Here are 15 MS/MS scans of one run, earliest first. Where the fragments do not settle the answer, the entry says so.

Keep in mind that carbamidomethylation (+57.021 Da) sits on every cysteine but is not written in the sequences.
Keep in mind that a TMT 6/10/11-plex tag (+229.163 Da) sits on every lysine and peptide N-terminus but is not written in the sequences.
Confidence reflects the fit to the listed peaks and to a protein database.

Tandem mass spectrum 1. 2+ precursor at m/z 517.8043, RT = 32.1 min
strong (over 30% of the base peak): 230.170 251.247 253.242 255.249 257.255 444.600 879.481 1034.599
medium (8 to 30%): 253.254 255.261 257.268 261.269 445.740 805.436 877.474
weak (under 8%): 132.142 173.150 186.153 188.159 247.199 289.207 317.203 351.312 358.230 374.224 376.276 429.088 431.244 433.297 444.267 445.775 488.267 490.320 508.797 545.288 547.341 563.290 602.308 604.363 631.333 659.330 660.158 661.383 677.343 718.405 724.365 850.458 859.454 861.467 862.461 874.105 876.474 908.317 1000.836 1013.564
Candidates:
1. SGGGGGGK (confidence 90%)
Annotated peaks: whole tag at 230.170; a1 at 289.207; b1 at 317.203; b2 at 374.224; y1 at 376.276; b3 at 431.244; y2 at 433.297; b4 at 488.267; y3 at 490.320; prec-H2O++ at 508.797; b5 at 545.288; y4 at 547.341; b6 at 602.308; y5 at 604.363; a7 at 631.333; b7 at 659.330; y6 at 661.383; y7 at 718.405; prec at 1034.599

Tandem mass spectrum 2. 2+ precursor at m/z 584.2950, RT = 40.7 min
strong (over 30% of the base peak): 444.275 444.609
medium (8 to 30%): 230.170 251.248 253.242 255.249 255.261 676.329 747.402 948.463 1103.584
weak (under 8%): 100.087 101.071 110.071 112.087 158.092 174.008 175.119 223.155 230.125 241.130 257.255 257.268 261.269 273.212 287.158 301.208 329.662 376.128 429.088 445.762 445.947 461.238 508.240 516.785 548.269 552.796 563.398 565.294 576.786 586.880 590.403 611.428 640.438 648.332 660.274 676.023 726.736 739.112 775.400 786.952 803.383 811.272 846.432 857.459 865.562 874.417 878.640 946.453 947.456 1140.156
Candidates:
1. ACSQVAM(ox)R (confidence 90%)
Annotated peaks: Q immonium at 101.071; R-NH3 immonium at 112.087; y1-NH3 at 158.092; y1 at 175.119; whole tag at 230.170; a1 at 273.212; b1 at 301.208; b2 at 461.238; b3 at 548.269; a4 at 648.332; b4 at 676.329; a5 at 747.402; b5 at 775.400; y7-CH4SO at 803.383; b6 at 846.432

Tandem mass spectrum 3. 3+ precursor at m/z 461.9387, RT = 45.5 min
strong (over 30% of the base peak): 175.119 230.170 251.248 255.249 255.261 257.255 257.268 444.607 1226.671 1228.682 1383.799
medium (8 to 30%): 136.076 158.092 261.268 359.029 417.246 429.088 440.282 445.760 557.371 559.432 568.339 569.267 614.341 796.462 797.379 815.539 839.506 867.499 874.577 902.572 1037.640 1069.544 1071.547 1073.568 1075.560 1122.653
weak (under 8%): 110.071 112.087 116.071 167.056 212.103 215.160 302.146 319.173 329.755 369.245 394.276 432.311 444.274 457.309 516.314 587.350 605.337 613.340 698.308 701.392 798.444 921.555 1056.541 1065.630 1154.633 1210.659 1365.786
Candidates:
1. KVESYGSR (confidence 90%)
Annotated peaks: R-NH3 immonium at 112.087; Y immonium at 136.076; y1-NH3 at 158.092; y1 at 175.119; whole tag at 230.170; y3-NH3 at 302.146; y3 at 319.173; a1 at 559.432; y5 at 569.267; y6 at 698.308; y7 at 797.379; b3 at 815.539; a4 at 874.577; b4 at 902.572; a5 at 1037.640; b5 at 1065.630; b6 at 1122.653; prec at 1383.799

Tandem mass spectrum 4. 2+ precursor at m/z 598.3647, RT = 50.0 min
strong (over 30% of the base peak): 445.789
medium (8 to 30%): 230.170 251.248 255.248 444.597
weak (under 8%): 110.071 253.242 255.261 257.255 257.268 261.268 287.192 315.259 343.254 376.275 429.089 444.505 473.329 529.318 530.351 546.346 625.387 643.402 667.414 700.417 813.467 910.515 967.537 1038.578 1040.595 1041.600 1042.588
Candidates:
1. LADHGPK (confidence 90%)
Annotated peaks: H immonium at 110.071; whole tag at 230.170; a1 at 315.259; b1 at 343.254; y1 at 376.275; y2 at 473.329; b3 at 529.318; y3 at 530.351; y4 at 667.414

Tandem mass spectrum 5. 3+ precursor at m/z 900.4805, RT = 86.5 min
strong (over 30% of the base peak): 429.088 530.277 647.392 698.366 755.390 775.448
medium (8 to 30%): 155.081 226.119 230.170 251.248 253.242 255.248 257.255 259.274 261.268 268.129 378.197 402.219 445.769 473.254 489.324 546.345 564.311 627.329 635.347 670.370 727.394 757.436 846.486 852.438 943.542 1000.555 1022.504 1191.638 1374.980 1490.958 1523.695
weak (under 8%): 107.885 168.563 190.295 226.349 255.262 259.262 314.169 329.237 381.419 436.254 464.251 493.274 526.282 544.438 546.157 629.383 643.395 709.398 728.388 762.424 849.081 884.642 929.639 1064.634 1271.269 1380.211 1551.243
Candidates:
1. GDAGAPGPQGPSGAPGPAGPTGVSGPK (confidence 50%)
2. GDAGPAGPQGPSGAPGPAGPTGVSGPK (confidence 10%)
Two adjacent residues could be the other way round.
Annotated peaks (first sequence): internal-GAP at 226.119; whole tag at 230.170; b2 at 402.219; b3 at 473.254; b4 at 530.277; a6 at 670.370; b6 at 698.366; a7 at 727.394; b7 at 755.390; b8 at 852.438

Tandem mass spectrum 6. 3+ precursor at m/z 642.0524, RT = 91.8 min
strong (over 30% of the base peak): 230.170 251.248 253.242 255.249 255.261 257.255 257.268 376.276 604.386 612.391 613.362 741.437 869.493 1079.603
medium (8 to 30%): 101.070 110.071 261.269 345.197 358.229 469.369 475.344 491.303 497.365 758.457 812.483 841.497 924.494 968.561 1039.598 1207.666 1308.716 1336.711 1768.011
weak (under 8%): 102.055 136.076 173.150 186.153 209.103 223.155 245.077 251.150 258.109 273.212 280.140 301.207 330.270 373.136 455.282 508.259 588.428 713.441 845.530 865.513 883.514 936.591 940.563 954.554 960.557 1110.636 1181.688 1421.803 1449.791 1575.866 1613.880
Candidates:
1. DYKVDQEIVK (confidence 90%)
Annotated peaks: Q immonium at 101.070; E immonium at 102.055; Y immonium at 136.076; whole tag at 230.170; b1 at 345.197; y1 at 376.276; y2 at 475.344; b2 at 508.259; y3 at 588.428; y5 at 845.530; b3 at 865.513; y6 at 960.557; b5 at 1079.603; b6 at 1207.666; a7 at 1308.716; b7 at 1336.711; a8 at 1421.803; b8 at 1449.791

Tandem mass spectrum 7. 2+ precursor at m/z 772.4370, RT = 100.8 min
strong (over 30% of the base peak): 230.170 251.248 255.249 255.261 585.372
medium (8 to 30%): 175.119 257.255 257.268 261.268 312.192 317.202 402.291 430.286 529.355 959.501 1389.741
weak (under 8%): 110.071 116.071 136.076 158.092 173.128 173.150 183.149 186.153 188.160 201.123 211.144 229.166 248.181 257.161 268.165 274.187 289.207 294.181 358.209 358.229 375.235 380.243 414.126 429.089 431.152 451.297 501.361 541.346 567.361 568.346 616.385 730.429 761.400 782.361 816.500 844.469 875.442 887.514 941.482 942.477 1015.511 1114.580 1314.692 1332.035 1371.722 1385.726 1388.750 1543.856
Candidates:
1. SLVSNNDPLTVR (confidence 99%)
Annotated peaks: y1-NH3 at 158.092; internal-TV-CO at 173.128; y1 at 175.119; internal-PL-CO at 183.149; internal-TV at 201.123; internal-PL at 211.144; whole tag at 230.170; y2-NH3 at 257.161; y2 at 274.187; a1 at 289.207; internal-PLT-H2O at 294.181; internal-PLT at 312.192; b1 at 317.202; y3-NH3 at 358.209; y3 at 375.235; a2 at 402.291; b2 at 430.286; internal-SNND at 431.152; a3 at 501.361; b3 at 529.355; y5-H2O at 567.361; y5-NH3 at 568.346; y5 at 585.372; b4 at 616.385; b5 at 730.429; b6 at 844.469; b7-H2O at 941.482; b7-NH3 at 942.477; b7 at 959.501; y9 at 1015.511; y10 at 1114.580; prec at 1543.856

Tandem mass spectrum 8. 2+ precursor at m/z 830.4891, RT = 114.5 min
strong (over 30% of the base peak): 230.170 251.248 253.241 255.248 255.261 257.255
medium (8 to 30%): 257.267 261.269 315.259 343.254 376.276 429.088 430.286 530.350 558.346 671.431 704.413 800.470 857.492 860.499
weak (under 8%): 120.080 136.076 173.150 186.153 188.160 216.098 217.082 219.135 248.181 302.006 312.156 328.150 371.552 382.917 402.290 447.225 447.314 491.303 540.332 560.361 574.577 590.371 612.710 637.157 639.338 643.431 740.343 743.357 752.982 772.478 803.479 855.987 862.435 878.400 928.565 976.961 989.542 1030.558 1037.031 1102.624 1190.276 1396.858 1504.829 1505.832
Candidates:
1. LSQLEGVNVDK (confidence 99%)
Annotated peaks: whole tag at 230.170; a1 at 315.259; b1 at 343.254; y1 at 376.276; a2 at 402.290; b2 at 430.286; y2 at 491.303; a3 at 530.350; b3-H2O at 540.332; b3 at 558.346; y3 at 590.371; a4 at 643.431; b4 at 671.431; y4 at 704.413; a5 at 772.478; b5 at 800.470; y5 at 803.479; b6 at 857.492; y6 at 860.499; y7 at 989.542; y8 at 1102.624

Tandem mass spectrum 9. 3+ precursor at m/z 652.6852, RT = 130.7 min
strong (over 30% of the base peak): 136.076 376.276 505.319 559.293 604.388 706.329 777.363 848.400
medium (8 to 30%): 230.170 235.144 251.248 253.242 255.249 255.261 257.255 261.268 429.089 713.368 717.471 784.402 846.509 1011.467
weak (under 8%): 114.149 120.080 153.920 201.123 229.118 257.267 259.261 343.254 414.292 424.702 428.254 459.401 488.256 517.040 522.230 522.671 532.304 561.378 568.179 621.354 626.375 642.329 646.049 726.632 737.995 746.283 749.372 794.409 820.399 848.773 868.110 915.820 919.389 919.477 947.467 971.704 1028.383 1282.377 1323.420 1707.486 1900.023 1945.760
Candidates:
1. EEAM(ox)AAYVELVEK (confidence 99%)
Annotated peaks: Y immonium at 136.076; internal-VE-CO at 201.123; internal-VE at 229.118; whole tag at 230.170; y1 at 376.276; b2 at 488.256; y2 at 505.319; b3 at 559.293; y3 at 604.388; b4-CH4SO at 642.329; b4 at 706.329; b5-CH4SO at 713.368; y4 at 717.471; a5 at 749.372; b5 at 777.363; b6-CH4SO at 784.402; y5 at 846.509; b6 at 848.400; b7-CH4SO at 947.467; b7 at 1011.467

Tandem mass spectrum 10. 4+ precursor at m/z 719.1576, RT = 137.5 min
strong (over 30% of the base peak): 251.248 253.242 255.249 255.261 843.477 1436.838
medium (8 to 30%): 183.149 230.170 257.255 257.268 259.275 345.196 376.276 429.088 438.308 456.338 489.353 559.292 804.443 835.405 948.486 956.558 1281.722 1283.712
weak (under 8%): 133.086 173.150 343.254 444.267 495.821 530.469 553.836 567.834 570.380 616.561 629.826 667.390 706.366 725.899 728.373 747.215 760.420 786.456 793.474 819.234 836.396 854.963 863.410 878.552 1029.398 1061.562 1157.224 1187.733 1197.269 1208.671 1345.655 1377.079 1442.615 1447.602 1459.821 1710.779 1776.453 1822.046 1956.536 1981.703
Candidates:
1. ILNESGLPITSADDLDDAAKK (confidence 99%)
Annotated peaks: whole tag at 230.170; b1 at 343.254; y1 at 376.276; y4++ at 438.308; b2 at 456.338; y5++ at 495.821; b3 at 570.380; y8++ at 667.390; y10++ at 760.420; b5 at 786.456; b6 at 843.477; b7 at 956.558

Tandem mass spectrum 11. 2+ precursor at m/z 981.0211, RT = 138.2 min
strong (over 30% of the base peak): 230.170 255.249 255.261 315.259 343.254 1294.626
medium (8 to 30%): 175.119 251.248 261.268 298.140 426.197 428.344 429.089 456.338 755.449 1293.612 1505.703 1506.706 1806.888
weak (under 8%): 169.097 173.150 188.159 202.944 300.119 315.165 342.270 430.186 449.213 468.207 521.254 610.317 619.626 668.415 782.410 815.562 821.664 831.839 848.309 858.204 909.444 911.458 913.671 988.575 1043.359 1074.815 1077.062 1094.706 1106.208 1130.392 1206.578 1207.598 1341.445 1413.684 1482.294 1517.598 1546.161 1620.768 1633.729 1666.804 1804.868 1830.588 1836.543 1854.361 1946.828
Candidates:
1. LIPDSPAEQALMYQR (confidence 90%)
Annotated peaks: y1 at 175.119; whole tag at 230.170; internal-PAE at 298.140; internal-PDS at 300.119; a1 at 315.259; b1 at 343.254; internal-PAEQ at 426.197; a2 at 428.344; y3-NH3 at 449.213; b2 at 456.338; internal-PDSPA at 468.207; internal-PAEQAL at 610.317; b4 at 668.415; b5 at 755.449; y10 at 1206.578; y11 at 1293.612; y13 at 1505.703

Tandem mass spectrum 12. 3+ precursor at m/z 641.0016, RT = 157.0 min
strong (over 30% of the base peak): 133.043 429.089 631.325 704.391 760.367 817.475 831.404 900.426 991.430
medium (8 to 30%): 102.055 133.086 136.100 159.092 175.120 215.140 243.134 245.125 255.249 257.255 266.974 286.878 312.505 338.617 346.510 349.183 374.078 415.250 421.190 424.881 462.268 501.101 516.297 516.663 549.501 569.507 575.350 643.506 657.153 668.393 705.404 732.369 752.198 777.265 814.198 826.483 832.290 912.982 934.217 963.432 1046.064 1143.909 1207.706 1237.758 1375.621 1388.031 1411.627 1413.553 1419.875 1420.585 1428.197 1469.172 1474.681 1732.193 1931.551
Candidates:
1. GAGTDEACLIEILSSR (confidence 99%)
Annotated peaks: E immonium at 102.055; C(cam) immonium at 133.043; y1 at 175.120; y2-NH3 at 245.125; y3 at 349.183; b3 at 415.250; y4 at 462.268; b4 at 516.297; y5 at 575.350; b5 at 631.325; y6 at 704.391; a6 at 732.369; b6 at 760.367; y7 at 817.475; b7 at 831.404; b8 at 991.430

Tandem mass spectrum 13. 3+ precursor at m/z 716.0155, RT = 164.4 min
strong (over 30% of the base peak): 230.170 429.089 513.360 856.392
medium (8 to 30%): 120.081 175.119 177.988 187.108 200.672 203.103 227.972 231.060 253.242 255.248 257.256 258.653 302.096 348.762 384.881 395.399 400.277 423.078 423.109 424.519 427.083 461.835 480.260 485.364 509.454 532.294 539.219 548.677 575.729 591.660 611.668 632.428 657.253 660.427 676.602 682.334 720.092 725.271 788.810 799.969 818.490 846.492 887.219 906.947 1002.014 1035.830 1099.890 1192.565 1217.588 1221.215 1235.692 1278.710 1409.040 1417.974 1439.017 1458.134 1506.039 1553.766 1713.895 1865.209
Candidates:
1. IGIFGEDDDVSSMAFTGR (confidence 90%)
Annotated peaks: F immonium at 120.081; y1 at 175.119; whole tag at 230.170; internal-GED at 302.096; b2 at 400.277; y4 at 480.260; a3 at 485.364; b3 at 513.360; b4 at 660.427; y6 at 682.334; b6 at 846.492; y8 at 856.392

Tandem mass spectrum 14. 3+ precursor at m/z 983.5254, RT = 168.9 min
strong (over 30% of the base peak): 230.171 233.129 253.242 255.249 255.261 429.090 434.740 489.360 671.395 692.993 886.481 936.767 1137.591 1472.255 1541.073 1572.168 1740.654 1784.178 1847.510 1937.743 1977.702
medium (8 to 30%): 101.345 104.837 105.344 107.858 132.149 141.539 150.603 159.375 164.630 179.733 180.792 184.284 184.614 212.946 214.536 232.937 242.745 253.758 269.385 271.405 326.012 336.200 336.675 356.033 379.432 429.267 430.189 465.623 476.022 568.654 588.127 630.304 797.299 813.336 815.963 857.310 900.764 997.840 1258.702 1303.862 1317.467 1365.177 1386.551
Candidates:
1. AQLEQSVQDLQTQLGPYTDDLK (confidence 60%)
Annotated peaks: whole tag at 230.171; b2 at 429.267; y2 at 489.360; b4 at 671.395; b6 at 886.481; y8 at 1137.591

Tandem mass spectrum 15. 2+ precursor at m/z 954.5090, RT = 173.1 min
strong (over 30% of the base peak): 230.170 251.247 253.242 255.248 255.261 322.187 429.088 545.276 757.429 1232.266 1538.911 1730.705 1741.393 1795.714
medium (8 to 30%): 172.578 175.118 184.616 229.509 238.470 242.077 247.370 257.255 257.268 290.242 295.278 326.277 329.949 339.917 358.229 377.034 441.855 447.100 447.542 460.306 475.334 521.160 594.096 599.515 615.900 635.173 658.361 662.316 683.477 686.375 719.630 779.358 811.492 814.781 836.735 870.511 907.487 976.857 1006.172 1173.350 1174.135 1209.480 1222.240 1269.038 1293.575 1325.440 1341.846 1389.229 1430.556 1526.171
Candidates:
1. EADLVLLAGTVCDFR (confidence 90%)
Annotated peaks: y1 at 175.118; whole tag at 230.170; y2 at 322.187; b3 at 545.276; b4 at 658.361; b5 at 757.429; b6 at 870.511

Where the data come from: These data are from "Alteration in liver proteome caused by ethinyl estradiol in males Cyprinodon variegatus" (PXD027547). Organism of origin: Cyprinodon variegatus. Experimental condition: run type: fraction series; material: liver; sex: male; TMT mix: 5 ethinyl estradiol 100 ng/L pools and 5 solvent control (DMSO) pools; time: 7 days exposure. The proteins underwent trypsin digestion. Tandem mass spectra were obtained on LTQ Orbitrap Elite.